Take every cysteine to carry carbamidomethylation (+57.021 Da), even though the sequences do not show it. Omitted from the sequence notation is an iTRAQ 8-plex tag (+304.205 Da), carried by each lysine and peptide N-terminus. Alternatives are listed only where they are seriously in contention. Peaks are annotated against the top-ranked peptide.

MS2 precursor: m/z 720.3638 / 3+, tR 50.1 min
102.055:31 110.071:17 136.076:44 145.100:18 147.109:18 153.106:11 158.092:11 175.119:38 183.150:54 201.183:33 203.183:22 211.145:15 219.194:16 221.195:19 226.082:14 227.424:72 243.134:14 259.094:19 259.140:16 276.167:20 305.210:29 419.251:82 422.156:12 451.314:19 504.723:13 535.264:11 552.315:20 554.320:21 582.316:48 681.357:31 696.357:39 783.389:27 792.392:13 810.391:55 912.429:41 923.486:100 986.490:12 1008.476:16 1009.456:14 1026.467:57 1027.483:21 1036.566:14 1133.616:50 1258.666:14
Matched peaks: y1 +R = 175.119, y2 +T = 276.167, y4 +YL = 552.315, y5 +E = 681.357, y6 +E = 810.391, y7 +I = 923.486, y8 +I = 1036.566, y9 +P = 1133.616, b1 +N = 419.251, b2 +Y = 582.316, b3 +N = 696.357, b4 +S = 783.389, b5 +E = 912.429, b6 +N = 1026.467, y1-NH3 = 158.092, y2-NH3 = 259.140, y6-H2O = 792.392, b6-H2O = 1008.476, b6-NH3 = 1009.456, a2 = 554.320, int(PI-CO) = 183.150, int(PI) = 211.145, int(IE) = 243.134, int(EE) = 259.094, int(EEY) = 422.156, imm. E = 102.055, imm. Y = 136.076, tag ion = 305.210
Candidate sequences:
1) NYNSENPIIEEYLTR (confident, 99%)
Calculated monoisotopic mass: 2158.0849 Da
Precursor mass error: -7.1 ppm
Intensity explained: 74%
Bond coverage: 13 of 14
Measured neutral mass: 2158.070 Da
Order not shown by the fragments: Y12-L13

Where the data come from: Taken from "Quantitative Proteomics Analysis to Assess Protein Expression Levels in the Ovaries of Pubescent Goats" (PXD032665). Species sampled: Capra hircus. Recorded for this sample: strain: Anhui white goat; material: ovary; itraq mix: prepubertal and pubertal ovaries. enzyme=trypsin. Data were collected on Q Exactive HF.